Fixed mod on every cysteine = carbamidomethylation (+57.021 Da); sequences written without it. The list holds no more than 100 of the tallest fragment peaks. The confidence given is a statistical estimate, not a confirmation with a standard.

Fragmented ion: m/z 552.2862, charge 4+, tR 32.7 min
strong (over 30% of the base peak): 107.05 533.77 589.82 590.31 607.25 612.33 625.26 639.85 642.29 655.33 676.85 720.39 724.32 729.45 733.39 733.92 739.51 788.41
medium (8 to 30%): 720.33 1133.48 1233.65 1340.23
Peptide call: NGDQNLVLEVAQHLGENTVR, probability 60% / other, probability 40%
Peak assignments: y11²⁺ = 612.33; b6-NH3 = 625.26; b6 = 642.29; y12²⁺ = 676.85; b7-NH3 = 724.32; y13²⁺ = 733.39

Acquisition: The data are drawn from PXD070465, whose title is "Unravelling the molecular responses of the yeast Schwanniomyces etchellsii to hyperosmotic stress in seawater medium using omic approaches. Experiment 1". Recorded for this sample: organism: Schwanniomyces etchellsii; strain: CECT 11406; material: yeast cells. Proteolysis: trypsin. Spectrometer: TripleTOF 6600+.